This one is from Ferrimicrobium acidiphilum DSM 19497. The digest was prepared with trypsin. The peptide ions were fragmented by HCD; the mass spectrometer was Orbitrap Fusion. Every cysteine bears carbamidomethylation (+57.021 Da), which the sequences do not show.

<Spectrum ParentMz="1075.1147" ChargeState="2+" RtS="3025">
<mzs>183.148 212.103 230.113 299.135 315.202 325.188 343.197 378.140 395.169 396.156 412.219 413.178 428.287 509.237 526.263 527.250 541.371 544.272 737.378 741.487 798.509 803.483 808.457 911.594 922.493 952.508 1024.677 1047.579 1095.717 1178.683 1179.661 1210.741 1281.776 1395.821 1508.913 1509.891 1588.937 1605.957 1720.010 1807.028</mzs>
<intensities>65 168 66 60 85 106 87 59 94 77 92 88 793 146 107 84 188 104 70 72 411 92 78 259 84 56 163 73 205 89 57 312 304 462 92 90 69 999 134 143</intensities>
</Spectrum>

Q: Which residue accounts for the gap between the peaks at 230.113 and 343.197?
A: The residue matching the gap of 113.084 is leucine or isoleucine (L/I), residue mass 113.084.

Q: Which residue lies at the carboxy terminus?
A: Lysine [K].

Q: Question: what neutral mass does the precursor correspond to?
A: (m/z − 1.00728) × 2 = 2148.215 Da.

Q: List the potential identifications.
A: ASALSNPINAN(+0.98)ALLGSILPALK (prob. 0.99)

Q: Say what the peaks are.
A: 428.287 [y4] | 541.371 [y5] | 741.487 [y7] | 798.509 [y8] | 911.594 [y9] | 1024.677 [y10] | 1095.717 [y11] | 1210.741 [y12] | 1281.776 [y13] | 1395.821 [y14] | 1508.913 [y15] | 1605.957 [y16] | 803.483 [y16++] | 1720.010 [y17] | 1807.028 [y18] | 230.113 [b3] | 343.197 [b4] | 544.272 [b6] | 1588.937 [y16-NH3] | 212.103 [b3-H2O] | 325.188 [b4-H2O] | 412.219 [b5-H2O] | 526.263 [b6-H2O] | 527.250 [b6-NH3] | 737.378 [b8-NH3] | 315.202 [a4] | 299.135 [internal SNP]